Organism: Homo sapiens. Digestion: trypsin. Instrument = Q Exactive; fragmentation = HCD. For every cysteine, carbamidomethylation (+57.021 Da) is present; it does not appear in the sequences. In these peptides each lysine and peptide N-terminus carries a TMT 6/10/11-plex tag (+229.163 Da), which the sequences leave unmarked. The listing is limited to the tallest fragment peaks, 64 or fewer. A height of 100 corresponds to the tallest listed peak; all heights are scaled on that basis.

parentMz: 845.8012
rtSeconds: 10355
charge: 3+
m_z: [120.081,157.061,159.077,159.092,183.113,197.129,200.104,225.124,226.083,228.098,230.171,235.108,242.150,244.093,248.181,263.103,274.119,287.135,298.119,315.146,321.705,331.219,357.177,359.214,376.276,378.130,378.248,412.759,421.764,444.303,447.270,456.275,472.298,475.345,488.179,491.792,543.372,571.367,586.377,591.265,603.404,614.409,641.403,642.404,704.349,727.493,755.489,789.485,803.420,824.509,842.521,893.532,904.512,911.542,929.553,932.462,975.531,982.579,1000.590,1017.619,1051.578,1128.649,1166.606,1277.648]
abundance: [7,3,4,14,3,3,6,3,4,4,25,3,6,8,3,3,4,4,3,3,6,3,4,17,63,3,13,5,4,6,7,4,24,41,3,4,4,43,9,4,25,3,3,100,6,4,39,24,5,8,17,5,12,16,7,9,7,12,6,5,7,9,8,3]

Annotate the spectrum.
376.28 is y1, 475.35 is y2, 603.40 is y3, 789.49 is y4, 904.51 is y5, 1051.58 is y6, 1166.61 is y7, 359.21 is b1, 472.30 is b2, 571.37 is b3, 642.40 is b4, 755.49 is b5, 842.52 is b6, 929.55 is b7, 1000.59 is b8, 1128.65 is b9, 586.38 is y3-NH3, 1277.65 is y8-NH3, 824.51 is b6-H2O, 911.54 is b7-H2O, 982.58 is b8-H2O, 331.22 is a1, 444.30 is a2, 543.37 is a3, 614.41 is a4, 727.49 is a5, 159.08 is SA internal, 200.10 is AQ internal, 235.11 is DF-CO internal, 242.15 is QL internal, 244.09 is QD internal, 263.10 is DF internal, 287.14 is SAQ internal, 315.15 is WQ internal, 357.18 is LQD internal, 378.13 is DFD internal, 120.08 is F immonium, 159.09 is W immonium, 230.17 is whole tag

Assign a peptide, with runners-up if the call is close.
EIVAISSAQLQDFDWQVK
Estimated confidence: 0.99
Another precursor seems to contribute: DMDLVEVNEAFAPQYLAVER, 3+, precursor 846.76. Ions: 591.27 is b3, 704.35 is b4, 803.42 is b5, 932.46 is b6, 975.53 is y8